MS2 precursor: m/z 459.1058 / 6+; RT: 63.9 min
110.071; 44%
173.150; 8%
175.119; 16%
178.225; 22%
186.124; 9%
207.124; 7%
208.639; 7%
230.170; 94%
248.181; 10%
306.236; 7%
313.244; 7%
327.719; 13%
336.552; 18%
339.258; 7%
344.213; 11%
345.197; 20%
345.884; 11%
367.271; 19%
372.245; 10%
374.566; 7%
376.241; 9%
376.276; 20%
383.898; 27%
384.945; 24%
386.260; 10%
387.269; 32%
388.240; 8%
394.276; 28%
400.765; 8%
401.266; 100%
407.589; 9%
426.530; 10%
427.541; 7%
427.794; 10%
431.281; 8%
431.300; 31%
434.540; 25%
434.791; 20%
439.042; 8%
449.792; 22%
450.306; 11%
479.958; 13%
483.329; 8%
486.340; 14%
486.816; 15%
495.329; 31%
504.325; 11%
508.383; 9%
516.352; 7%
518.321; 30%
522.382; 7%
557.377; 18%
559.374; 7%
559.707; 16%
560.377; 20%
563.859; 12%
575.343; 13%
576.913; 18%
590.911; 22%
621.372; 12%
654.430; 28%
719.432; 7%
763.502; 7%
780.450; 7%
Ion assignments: 376.276 [y1 +K(tmt)], 367.271 [y2²⁺ +K(tmt)], 431.300 [y3²⁺ +Q], 495.329 [y4²⁺ +Q], 563.859 [y5²⁺ +H], 376.241 [y5³⁺], 621.372 [y6²⁺ +D], 345.197 [b1 +(tmt)-D], 401.266 [b3²⁺ +VK(tmt)], 449.792 [b4²⁺ +P], 518.321 [b5²⁺ +H], 345.884 [b5³⁺], 575.343 [b6²⁺ +N], 383.898 [b6³⁺], 486.816 [y4-NH3²⁺], 110.071 [immonium H], 230.170 [whole tag]
Call: (tmt)-DVK(tmt)PHNVM(ox)IDHQQK(tmt)K(tmt) - very high
Modifications: a TMT 6/10/11-plex tag on the N-terminus, a TMT 6/10/11-plex tag on K3, oxidation on M8, a TMT 6/10/11-plex tag on K14 and a TMT 6/10/11-plex tag on K15
Calculated monoisotopic mass: 2748.5880 Da
Precursor mass error: +1.1 ppm
Protein match: Casein kinase II subunit alpha' (Csnk2a2, O54833)
Precursor neutral mass: 2748.591 Da
Order not fixed by the main ion series: V2-K3, V7-I9

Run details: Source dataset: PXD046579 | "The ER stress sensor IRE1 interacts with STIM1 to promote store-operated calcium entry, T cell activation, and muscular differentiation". Sample organism: Mus musculus. Sample details: strain: mouse embryonic fibroblasts; material: cells; medium: 25 mM glucose medium; extract: Fe-NTA phosphopeptide enrichment; mixed genotypes: IRE1 knockout and IRE1 knockout with IRE1-HA re-expression. The proteins were cleaved with trypsin. Tandem mass spectra were obtained on Orbitrap Fusion Lumos by means of HCD fragmentation.